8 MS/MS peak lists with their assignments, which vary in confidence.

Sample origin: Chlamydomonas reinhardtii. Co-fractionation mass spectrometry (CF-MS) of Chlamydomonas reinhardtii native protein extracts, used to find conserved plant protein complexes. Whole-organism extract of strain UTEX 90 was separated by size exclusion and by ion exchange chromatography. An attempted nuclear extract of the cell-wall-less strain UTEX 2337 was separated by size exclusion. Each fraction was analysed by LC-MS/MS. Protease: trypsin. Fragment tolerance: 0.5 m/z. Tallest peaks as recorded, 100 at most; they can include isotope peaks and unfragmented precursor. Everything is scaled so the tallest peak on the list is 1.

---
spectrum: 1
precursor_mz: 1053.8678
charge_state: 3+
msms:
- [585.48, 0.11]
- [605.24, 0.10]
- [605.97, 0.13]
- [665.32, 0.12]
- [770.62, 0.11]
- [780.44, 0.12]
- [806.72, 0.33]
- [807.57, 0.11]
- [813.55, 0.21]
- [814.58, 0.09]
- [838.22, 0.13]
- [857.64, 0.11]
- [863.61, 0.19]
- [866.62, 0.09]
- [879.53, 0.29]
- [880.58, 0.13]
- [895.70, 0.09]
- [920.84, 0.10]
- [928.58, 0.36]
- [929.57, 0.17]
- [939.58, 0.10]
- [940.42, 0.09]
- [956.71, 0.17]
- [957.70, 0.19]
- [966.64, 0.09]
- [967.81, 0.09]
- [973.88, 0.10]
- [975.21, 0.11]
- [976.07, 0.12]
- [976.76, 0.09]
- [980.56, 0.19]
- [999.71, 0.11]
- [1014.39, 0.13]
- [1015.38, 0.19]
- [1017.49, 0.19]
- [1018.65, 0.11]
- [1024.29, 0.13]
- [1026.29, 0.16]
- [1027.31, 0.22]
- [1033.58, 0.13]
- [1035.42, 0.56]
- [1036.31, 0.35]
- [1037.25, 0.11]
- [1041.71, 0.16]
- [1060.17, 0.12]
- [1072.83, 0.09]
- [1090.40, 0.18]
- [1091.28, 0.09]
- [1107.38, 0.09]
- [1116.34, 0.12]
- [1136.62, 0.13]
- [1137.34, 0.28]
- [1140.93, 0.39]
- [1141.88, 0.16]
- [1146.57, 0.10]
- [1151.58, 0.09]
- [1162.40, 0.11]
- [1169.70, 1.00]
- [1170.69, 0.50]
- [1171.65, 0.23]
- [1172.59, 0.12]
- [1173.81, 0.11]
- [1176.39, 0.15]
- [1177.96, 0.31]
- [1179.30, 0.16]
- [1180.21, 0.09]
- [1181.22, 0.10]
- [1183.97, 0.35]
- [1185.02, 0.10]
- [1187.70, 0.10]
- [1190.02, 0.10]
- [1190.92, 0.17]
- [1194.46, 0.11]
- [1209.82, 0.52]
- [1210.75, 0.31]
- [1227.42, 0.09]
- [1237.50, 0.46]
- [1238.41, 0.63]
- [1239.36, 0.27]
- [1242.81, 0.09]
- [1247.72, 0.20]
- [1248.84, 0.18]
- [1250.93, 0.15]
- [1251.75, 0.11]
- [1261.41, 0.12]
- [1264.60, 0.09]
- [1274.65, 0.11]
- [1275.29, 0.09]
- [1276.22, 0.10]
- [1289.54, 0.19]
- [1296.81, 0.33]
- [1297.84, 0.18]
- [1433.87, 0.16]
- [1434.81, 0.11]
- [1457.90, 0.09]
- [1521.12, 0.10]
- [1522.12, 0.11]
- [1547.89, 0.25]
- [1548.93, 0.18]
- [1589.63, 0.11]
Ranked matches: unidentified

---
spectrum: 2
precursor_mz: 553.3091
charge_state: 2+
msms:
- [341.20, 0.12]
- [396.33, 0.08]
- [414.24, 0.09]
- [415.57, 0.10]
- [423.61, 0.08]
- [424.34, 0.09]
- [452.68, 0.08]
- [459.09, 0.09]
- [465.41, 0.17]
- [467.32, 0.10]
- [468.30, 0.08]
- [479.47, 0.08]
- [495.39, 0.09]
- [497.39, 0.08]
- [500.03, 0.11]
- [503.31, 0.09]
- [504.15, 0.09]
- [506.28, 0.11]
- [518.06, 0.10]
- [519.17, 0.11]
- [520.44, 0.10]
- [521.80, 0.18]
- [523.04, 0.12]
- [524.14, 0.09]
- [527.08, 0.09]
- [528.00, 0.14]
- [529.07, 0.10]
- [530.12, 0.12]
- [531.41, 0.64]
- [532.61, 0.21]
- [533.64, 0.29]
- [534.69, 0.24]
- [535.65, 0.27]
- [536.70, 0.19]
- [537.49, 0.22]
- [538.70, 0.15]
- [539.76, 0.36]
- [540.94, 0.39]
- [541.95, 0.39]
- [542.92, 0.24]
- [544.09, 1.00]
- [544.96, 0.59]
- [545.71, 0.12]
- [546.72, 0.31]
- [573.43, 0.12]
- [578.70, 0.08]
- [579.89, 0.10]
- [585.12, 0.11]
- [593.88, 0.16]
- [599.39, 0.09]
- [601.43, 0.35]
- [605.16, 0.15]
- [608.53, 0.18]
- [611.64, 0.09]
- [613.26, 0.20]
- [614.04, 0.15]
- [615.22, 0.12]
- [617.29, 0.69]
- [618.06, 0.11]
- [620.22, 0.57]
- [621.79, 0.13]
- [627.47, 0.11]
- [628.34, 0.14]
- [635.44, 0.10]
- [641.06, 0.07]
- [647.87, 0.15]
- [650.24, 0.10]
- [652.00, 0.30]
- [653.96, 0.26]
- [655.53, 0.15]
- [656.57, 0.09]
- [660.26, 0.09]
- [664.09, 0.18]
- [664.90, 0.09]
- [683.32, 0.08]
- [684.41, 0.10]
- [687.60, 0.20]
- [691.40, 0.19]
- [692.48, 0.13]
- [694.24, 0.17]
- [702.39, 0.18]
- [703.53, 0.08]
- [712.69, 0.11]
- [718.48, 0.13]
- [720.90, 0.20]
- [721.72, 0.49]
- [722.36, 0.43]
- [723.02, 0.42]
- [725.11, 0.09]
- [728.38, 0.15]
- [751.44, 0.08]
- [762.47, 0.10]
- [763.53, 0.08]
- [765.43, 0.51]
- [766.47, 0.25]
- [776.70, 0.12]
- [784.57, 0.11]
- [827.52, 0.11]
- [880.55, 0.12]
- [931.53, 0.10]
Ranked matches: no reliable match

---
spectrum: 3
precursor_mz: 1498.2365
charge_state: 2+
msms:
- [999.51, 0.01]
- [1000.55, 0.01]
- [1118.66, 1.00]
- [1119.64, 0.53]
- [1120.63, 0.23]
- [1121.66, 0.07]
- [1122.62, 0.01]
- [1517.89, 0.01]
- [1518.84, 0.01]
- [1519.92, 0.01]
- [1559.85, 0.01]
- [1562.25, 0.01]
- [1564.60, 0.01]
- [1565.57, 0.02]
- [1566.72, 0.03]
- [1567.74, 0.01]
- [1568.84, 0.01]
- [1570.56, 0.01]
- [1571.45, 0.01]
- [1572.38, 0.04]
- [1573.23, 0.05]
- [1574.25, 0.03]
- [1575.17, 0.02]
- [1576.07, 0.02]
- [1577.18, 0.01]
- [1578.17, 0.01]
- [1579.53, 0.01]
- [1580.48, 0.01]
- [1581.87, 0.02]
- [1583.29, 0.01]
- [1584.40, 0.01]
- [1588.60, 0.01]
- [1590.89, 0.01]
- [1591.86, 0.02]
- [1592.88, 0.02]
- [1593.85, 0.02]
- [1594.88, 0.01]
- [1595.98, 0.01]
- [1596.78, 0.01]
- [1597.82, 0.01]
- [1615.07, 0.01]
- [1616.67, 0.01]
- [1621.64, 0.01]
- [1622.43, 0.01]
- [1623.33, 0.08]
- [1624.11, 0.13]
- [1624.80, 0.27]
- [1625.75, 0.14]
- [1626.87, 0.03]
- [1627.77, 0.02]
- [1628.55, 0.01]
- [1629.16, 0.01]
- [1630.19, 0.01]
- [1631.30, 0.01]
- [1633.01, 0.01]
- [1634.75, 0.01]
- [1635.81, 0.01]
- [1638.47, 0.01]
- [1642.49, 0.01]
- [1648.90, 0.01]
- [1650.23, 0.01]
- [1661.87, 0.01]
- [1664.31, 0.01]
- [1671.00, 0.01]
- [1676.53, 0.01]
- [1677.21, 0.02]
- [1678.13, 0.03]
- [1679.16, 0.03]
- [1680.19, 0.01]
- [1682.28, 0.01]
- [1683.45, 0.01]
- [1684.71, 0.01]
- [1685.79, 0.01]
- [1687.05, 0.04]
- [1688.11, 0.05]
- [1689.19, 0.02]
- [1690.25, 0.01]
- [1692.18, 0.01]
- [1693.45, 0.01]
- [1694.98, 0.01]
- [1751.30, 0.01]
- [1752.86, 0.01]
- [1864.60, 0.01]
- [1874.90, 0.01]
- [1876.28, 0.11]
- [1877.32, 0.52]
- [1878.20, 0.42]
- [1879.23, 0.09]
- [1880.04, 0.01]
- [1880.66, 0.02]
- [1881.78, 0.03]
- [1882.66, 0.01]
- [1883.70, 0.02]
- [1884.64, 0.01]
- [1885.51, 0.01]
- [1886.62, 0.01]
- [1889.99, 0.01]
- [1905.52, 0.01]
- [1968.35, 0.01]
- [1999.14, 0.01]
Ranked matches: unidentified

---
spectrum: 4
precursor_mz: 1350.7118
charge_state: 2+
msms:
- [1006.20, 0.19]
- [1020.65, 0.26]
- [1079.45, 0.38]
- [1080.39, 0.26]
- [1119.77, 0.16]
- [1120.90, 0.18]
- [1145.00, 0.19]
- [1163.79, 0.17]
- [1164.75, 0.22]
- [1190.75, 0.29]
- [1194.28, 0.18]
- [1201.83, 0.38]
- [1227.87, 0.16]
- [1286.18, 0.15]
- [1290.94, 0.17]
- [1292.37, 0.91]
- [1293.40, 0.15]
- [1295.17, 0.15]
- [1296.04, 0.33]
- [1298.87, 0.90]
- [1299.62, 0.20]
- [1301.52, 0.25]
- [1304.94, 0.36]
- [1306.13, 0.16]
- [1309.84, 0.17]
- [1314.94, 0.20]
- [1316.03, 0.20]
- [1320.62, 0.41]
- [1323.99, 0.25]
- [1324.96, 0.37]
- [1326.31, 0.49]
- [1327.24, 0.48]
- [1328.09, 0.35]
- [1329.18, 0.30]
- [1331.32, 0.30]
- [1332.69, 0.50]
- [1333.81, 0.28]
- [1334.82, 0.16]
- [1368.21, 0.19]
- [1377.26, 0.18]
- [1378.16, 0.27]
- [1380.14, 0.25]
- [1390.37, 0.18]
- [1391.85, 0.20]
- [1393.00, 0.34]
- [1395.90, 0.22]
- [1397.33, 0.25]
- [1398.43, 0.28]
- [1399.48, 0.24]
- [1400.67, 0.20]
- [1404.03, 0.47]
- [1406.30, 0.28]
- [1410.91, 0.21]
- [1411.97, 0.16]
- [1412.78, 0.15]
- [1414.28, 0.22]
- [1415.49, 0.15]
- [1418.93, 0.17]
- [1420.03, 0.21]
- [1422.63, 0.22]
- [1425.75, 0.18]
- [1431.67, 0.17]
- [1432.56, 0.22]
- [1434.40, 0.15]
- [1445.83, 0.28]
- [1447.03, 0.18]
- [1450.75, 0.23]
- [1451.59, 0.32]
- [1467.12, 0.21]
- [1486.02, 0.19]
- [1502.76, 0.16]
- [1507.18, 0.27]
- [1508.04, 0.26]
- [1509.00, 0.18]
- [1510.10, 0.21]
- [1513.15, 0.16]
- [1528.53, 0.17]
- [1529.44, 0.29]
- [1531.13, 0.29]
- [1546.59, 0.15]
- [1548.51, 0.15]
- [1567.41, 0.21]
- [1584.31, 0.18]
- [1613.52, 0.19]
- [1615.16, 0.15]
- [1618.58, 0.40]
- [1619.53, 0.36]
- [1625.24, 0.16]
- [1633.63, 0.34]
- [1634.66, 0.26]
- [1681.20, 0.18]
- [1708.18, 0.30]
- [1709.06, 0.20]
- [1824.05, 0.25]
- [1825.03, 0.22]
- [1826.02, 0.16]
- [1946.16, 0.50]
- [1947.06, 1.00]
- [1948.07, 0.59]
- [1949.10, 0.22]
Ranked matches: unknown

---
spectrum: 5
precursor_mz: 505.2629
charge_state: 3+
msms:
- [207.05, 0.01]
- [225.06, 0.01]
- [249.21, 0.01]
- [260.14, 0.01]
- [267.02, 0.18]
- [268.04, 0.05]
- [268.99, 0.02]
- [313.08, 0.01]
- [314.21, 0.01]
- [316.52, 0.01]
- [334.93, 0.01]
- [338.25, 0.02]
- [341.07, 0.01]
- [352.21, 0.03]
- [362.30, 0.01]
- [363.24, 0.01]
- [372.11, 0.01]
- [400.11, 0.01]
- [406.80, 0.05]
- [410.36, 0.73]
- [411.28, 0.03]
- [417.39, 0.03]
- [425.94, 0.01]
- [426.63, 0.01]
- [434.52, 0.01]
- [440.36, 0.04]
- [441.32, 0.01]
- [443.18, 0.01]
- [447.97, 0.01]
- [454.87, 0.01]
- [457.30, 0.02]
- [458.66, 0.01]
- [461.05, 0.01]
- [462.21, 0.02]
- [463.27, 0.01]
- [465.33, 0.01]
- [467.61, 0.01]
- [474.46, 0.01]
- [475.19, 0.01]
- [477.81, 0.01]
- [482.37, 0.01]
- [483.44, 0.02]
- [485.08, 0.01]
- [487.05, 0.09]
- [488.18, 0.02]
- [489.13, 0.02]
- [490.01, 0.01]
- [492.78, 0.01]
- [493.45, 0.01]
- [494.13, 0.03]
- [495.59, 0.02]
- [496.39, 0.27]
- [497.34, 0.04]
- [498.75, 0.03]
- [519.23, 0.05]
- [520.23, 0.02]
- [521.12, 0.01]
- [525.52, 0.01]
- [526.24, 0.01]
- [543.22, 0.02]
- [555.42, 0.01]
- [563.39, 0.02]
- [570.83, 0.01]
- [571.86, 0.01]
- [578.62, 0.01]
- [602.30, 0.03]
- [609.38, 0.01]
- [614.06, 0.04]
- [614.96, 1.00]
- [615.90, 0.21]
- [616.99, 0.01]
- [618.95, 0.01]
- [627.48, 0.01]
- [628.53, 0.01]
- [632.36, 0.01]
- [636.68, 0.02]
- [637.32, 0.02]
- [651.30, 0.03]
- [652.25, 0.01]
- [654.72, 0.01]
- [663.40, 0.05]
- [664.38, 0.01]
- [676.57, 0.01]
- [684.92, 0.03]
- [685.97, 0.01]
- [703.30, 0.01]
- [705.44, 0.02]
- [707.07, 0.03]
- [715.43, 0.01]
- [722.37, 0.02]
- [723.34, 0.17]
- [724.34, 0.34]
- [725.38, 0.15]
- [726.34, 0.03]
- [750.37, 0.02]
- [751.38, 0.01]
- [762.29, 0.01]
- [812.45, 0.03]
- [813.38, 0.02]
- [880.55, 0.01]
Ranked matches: no peptide assigned

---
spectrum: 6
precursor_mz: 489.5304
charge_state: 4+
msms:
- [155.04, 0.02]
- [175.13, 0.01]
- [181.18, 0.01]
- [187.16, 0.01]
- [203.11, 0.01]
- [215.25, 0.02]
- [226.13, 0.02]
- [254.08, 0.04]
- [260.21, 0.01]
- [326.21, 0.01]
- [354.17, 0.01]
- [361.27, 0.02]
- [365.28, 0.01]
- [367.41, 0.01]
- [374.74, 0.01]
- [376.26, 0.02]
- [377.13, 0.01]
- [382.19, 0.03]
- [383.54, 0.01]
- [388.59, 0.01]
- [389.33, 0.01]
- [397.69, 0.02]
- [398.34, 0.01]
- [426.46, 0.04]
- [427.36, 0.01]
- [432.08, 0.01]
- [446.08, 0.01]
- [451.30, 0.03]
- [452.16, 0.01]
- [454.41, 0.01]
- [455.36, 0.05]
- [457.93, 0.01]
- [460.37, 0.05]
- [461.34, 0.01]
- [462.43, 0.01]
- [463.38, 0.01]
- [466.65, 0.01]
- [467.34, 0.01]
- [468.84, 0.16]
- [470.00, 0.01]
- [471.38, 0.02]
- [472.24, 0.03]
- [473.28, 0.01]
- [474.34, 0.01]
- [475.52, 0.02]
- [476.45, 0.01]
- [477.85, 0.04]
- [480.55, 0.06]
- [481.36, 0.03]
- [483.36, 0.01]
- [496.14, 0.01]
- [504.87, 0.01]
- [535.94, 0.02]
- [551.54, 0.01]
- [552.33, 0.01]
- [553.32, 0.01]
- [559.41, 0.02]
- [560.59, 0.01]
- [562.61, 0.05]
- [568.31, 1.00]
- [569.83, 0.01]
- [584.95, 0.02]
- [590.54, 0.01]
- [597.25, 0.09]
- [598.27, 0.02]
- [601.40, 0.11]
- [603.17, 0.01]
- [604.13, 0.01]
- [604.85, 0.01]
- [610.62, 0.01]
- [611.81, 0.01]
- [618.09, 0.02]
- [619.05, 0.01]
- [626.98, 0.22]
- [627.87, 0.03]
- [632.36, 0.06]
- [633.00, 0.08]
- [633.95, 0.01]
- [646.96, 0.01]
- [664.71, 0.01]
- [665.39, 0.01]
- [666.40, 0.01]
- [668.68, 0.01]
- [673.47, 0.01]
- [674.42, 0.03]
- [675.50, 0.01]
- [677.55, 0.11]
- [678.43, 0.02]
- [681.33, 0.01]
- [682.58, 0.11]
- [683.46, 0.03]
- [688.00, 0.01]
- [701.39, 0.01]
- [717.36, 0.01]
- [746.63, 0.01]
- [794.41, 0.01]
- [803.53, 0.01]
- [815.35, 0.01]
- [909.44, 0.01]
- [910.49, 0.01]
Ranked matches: unassigned

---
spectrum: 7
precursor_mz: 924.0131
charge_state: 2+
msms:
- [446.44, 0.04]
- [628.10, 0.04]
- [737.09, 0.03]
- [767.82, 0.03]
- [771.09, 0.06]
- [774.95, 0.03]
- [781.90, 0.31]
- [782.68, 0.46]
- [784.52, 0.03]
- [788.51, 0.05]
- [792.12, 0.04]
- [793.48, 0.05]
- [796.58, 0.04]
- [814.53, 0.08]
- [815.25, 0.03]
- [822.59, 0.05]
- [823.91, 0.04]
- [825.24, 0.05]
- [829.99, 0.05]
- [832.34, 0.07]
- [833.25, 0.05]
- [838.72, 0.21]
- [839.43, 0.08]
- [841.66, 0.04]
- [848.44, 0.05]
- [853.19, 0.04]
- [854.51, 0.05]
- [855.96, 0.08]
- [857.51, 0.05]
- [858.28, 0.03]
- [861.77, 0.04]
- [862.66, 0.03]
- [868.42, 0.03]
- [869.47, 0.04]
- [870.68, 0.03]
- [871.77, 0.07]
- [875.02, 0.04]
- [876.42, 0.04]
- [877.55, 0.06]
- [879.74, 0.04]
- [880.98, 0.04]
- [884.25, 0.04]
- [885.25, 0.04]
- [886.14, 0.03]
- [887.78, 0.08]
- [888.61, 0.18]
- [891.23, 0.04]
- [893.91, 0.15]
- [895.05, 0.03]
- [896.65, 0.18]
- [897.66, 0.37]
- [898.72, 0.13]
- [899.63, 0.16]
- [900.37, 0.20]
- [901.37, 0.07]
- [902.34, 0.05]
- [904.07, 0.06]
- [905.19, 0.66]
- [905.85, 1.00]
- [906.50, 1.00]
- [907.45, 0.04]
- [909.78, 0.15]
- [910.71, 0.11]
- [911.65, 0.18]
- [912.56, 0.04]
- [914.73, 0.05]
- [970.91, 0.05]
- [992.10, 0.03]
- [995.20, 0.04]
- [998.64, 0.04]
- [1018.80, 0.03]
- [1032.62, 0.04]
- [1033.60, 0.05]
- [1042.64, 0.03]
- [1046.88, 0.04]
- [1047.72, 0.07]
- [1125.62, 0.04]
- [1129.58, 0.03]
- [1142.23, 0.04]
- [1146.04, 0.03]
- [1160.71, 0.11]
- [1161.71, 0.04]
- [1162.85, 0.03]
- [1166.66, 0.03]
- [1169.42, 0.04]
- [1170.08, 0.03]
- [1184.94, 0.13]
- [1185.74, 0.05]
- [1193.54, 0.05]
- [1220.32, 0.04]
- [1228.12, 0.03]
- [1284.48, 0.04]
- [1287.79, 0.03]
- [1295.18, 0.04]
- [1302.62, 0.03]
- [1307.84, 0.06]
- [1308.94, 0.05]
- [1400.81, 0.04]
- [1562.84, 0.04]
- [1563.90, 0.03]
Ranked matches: no reliable match

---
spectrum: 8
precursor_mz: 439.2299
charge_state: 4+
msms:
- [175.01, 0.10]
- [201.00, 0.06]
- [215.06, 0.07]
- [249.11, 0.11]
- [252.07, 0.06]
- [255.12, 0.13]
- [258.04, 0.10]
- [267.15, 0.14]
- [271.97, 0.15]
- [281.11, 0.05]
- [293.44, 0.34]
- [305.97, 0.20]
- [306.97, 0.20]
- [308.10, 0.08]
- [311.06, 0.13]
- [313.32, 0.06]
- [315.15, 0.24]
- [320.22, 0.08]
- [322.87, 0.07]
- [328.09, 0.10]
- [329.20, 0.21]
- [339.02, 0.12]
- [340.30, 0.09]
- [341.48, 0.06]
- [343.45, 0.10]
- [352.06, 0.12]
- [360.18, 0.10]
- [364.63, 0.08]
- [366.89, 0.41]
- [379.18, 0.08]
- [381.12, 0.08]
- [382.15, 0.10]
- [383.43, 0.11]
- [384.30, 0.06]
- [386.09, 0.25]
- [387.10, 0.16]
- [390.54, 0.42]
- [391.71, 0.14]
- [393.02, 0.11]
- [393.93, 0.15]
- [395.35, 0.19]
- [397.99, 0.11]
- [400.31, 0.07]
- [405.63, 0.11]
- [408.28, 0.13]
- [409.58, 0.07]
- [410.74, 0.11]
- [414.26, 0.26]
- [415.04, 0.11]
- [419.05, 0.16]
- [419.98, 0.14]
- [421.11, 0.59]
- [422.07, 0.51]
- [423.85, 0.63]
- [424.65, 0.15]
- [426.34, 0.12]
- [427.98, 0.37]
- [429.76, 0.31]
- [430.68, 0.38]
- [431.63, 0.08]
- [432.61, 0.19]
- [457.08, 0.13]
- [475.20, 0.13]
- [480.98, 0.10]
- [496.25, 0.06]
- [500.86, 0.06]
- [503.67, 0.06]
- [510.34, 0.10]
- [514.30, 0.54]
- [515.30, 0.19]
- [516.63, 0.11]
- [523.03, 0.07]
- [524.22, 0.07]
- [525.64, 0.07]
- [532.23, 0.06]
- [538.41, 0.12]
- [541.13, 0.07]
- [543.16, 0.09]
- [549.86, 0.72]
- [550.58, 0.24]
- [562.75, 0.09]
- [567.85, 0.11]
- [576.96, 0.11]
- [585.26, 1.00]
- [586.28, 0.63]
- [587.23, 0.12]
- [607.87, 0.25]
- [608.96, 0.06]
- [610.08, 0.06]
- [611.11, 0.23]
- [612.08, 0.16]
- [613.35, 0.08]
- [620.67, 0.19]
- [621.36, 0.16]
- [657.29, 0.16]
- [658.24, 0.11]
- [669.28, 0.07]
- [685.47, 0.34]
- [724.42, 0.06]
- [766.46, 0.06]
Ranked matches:
#1 LDDAVAAAALGVTAAGDPR (0.70)
Peak labels: 175.01 is y1, 271.97 is y2, 496.25 is b5-H2O, 514.30 is b5 or y11²⁺, 549.86 is y12²⁺, 585.26 is b6 or y13²⁺, 669.28 is y7-H2O